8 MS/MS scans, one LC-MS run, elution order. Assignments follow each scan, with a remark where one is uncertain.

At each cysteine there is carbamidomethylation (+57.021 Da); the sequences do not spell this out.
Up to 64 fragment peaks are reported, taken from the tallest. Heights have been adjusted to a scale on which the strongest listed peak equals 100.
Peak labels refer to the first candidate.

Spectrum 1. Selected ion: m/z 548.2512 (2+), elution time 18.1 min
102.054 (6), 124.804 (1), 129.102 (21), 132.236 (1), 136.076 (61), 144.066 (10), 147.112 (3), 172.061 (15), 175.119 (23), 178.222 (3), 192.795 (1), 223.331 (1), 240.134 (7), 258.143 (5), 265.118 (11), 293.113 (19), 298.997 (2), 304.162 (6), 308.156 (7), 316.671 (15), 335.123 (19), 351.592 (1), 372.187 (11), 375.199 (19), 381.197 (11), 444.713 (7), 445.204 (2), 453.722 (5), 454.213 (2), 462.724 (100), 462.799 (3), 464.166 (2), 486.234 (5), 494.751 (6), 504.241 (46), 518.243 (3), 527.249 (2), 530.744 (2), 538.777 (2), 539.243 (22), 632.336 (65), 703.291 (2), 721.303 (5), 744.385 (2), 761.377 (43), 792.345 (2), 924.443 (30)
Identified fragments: y1 +R (175.119); y2 +E (304.162); y3 +A (375.199); y4 +E (504.241); y5 +K (632.336); y5 2+ (316.671); y6 +E (761.377); y6 2+ (381.197); y7 +Y (924.443); y7 2+ (462.724); b1 +(+42.01)-E (172.061); b2 +Y (335.123); b3 +E (464.166); b5 +KE (721.303); b6 +A (792.345); y4-H2O (486.234); y5-NH3 2+ (308.156); y6-H2O 2+ (372.187); y7-H2O 2+ (453.722); y7-NH3 2+ (454.213); b5-H2O (703.291); a1 (144.066); precursor-H2O 2+ (539.243); int(EK-H2O) (240.134); int(EK) (258.143); int(YE-CO) (265.118); int(YE) (293.113); E immonium (102.054); Y immonium (136.076)
Top candidate: (+42.01)-EYEKEAER, probability 90%
Elemental formula: C46H70N12O19
Theoretical neutral mass: 1094.4880 Da

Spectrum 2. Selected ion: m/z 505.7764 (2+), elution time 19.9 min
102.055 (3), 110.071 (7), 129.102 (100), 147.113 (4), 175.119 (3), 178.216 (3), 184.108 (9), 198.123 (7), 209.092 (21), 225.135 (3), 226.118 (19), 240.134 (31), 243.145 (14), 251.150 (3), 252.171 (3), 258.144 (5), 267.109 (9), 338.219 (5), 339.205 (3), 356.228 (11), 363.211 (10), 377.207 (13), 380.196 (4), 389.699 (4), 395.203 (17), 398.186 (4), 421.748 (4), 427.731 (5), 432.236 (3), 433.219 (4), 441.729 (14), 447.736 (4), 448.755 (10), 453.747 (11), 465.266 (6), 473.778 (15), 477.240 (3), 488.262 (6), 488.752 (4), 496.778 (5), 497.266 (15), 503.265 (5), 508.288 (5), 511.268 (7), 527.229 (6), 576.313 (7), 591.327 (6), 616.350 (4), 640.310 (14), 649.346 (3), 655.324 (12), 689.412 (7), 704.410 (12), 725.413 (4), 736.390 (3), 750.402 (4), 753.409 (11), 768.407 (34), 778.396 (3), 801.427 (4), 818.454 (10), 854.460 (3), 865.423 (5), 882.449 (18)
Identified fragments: no ion series assigned
Top candidate: no reliable match

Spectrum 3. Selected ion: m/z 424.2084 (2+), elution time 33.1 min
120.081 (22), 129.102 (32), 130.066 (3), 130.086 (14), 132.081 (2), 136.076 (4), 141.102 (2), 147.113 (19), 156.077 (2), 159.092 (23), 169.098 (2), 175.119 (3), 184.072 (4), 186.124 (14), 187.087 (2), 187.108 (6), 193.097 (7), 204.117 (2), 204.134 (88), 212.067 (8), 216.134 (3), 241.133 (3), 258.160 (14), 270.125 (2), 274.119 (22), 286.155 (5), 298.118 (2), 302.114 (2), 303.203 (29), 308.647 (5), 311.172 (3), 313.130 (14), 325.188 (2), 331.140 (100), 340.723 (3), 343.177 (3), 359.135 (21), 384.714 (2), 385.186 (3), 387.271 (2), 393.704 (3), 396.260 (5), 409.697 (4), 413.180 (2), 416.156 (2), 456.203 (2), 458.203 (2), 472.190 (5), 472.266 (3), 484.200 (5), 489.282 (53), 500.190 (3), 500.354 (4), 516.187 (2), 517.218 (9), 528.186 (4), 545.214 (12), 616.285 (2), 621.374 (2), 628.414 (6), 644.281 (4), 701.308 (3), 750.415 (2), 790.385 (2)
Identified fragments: y1 +K (147.113); y2 +G (204.134); y3 +V (303.203); y4 +W (489.282); y7 +D(-18.01)GF (790.385); b3 +GD(-18.01)G (212.067); b4 +F (359.135); b5 +W (545.214); b6 +V (644.281); b7 +G (701.308); y1-H2O (129.102); y1-NH3 (130.086); y2-H2O (186.124); y2-NH3 (187.108); a3 (184.072); a4 (331.140); a5 (517.218); a6 (616.285); int(WV-CO) (258.160); int(WV) (286.155); int(D(-18.01)GF) (302.114); int(WVG) (343.177); F immonium (120.081); W immonium (159.092)
Top candidate: GD(-18.01)GFWVGK, probability 85%
Elemental formula: C41H54N10O10
Theoretical neutral mass: 846.4024 Da

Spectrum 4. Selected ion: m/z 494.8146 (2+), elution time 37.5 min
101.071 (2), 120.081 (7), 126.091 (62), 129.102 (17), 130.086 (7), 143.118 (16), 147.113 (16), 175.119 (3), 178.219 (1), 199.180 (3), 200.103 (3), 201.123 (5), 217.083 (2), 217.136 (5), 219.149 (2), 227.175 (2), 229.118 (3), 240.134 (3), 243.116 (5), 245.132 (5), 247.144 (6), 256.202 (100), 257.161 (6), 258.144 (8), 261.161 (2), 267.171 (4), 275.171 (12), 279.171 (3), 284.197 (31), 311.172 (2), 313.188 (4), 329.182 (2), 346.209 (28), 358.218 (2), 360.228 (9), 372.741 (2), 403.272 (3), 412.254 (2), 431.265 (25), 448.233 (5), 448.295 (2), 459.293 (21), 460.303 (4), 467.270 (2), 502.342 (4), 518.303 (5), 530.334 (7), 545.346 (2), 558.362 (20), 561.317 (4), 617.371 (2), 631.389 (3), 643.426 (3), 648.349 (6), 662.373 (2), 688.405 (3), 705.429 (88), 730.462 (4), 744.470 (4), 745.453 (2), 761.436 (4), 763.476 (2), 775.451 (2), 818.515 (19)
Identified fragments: y1 +K (147.113); y2 +Q (275.171); y3 +A (346.209); y4 +I (459.293); y5 +V (558.362); y6 +F (705.429); y7 +L (818.515); b2 +(+42.01)-KL (284.197); b3 +F (431.265); b4 +V (530.334); y1-H2O (129.102); y1-NH3 (130.086); y2-H2O (257.161); y2-NH3 (258.144); y3-NH3 (329.182); y6-NH3 (688.405); b2-NH3 (267.171); a1 (143.118); a2 (256.202); a3 (403.272); a4 (502.342); int(AQ) (200.103); int(FV-CO) (219.149); int(FV) (247.144); int(LF) (261.161); int(IAQ) (313.188); int(LFV) (360.228); int(VIAQ) (412.254); Q immonium (101.071); F immonium (120.081)
Top candidate: (+42.01)-KLFVIAQK, probability 80%; or K(+42.01)LFVIAQK, probability 5%

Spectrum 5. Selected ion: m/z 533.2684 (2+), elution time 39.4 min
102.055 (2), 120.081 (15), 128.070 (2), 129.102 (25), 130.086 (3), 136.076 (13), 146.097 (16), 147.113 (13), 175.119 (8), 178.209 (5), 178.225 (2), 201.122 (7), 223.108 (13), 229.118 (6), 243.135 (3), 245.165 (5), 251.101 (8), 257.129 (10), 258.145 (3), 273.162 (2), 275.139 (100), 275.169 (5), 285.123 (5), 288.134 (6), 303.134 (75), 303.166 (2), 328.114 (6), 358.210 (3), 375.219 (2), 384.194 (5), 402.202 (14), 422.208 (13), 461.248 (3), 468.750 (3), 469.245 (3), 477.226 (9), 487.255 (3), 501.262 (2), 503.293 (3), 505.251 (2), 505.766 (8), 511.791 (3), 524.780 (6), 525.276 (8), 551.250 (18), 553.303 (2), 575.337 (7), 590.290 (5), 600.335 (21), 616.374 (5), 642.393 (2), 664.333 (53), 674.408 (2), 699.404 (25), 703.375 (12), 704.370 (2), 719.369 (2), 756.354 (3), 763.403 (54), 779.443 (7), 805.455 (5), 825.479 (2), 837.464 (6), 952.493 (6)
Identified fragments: y1 +K (147.113); y2 +Q (275.169); y3 +M(+15.99) (422.208); y4 +E (551.250); y5 +L (664.333); y6 +V (763.403); b2 +(+26.02)-EF (303.134); b3 +V (402.202); y1-H2O (129.102); y1-NH3 (130.086); y2-NH3 (258.145); y3-CH4SO (358.210); y4-CH4SO (487.255); y5-CH4SO (600.335); y6-CH4SO (699.404); b2-H2O (285.123); b3-H2O (384.194); a1 (128.070); a2 (275.139); int(LE) (243.135); E immonium (102.055); F immonium (120.081)
Top candidate: (+26.02)-EFVLEM(+15.99)QK, probability 65%

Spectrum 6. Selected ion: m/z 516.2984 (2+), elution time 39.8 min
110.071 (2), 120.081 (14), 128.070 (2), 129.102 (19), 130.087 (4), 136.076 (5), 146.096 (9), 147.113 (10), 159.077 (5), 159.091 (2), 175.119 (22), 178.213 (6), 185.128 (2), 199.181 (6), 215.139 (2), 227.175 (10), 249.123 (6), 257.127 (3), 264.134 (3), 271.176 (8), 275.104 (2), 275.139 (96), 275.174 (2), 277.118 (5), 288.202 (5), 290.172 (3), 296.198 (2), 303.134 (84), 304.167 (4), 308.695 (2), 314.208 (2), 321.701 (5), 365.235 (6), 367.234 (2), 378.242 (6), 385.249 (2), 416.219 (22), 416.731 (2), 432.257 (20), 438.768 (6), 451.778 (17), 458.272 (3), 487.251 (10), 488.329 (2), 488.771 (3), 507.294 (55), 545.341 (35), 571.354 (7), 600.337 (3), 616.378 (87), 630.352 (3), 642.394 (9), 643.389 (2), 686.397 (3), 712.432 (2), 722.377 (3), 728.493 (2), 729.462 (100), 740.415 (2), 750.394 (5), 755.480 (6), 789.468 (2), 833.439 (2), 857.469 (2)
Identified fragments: y1 +R (175.119); y3 +KE (432.257); y4 +L (545.341); y5 +A (616.378); y5 2+ (308.695); y6 +L (729.462); y6 2+ (365.235); y7 2+ +F (438.768); b2 +(+26.02)-EF (303.134); b3 +L (416.219); b4 +A (487.251); b5 +L (600.337); b7 +KE (857.469); y6-NH3 (712.432); a1 (128.070); a2 (275.139); precursor-H2O 2+ (507.294); int(LA) (185.128); F immonium (120.081)
Top candidate: (+26.02)-EFLALKER, probability 85%
Theoretical neutral mass: 1030.5811 Da

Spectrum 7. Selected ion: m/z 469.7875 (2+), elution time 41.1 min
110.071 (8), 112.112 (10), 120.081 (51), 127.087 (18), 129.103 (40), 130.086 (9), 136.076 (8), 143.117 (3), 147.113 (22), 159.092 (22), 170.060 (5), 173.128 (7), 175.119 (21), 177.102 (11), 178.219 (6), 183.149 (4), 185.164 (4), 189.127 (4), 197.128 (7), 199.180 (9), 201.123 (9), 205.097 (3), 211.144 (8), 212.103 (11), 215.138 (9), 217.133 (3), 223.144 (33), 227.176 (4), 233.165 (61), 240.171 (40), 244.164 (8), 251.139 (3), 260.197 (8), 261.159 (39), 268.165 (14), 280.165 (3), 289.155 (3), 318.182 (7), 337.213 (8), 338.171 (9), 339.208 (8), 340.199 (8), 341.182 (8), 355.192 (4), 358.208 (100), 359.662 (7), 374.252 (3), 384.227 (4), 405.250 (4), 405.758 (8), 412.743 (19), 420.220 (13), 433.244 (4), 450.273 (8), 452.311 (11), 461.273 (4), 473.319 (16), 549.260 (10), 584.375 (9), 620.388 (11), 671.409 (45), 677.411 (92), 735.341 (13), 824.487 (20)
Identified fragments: y1 +K (147.113); y3 +AR (374.252); y4 +V (473.319); y5 +F (620.388); y6 +G (677.411); y6 2+ (339.208); y7 2+ +F (412.743); b2 +LF (261.159); b3 +G (318.182); y1-H2O (129.103); y1-NH3 (130.086); a2 (233.165); F immonium (120.081)
Top candidate: LFGFVARK selected as M+1, probability 99%
Elemental formula: C46H72N12O9
Theoretical neutral mass: 936.5545 Da

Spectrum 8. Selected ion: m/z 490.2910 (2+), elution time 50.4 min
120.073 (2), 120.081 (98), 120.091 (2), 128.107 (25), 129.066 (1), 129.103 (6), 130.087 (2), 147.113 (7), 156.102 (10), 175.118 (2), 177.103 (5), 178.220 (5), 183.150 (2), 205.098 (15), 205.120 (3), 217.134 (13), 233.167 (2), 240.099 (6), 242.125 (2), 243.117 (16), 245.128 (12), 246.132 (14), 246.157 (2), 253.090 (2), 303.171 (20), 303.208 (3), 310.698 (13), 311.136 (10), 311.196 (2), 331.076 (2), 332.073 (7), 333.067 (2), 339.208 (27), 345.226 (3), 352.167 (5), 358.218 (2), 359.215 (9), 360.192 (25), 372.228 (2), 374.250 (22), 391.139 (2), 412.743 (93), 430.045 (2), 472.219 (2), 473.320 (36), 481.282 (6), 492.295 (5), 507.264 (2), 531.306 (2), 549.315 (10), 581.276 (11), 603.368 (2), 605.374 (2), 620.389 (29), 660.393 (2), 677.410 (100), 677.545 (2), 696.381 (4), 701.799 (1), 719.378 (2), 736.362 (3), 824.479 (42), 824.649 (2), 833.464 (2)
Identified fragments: y1 +K (147.113); y3 +AR (374.250); y4 +V (473.320); y5 +F (620.389); y5 2+ (310.698); y6 +G (677.410); y6 2+ (339.208); y7 +F (824.479); y7 2+ (412.743); b1 +(+42.01)-L (156.102); b2 +F (303.171); b3 +G (360.192); b4 +F (507.264); b7 +VAR (833.464); y1-H2O (129.103); y1-NH3 (130.087); a1 (128.107); precursor-H2O 2+ (481.282); int(FG-CO) (177.103); int(FG) (205.098); int(FGF) (352.167); F immonium (120.081)
Top candidate: (+42.01)-LFGFVARK, probability 85%
Elemental formula: C48H74N12O10
Theoretical neutral mass: 978.5651 Da

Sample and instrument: The measurements used Orbitrap Fusion ETD as the mass spectrometer and HCD for fragmentation. The sample consists of synthetic peptides.